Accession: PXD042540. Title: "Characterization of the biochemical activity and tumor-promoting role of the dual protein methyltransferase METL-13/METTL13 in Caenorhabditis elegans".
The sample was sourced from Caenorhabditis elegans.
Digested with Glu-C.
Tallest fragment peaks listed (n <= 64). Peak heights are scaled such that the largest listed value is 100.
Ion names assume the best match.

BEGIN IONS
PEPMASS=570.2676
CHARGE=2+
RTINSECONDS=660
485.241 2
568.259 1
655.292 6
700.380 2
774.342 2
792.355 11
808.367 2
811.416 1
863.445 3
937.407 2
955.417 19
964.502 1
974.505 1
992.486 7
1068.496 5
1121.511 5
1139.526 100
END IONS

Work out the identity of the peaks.
485.241  b4
568.259  y4
655.292  y5
700.380  b6
774.342  y6-18
792.355  y6
863.445  b7
937.407  y7-18
955.417  y7
992.486  b8
1068.496  y8

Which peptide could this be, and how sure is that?
ALYHSKYEE [0.99]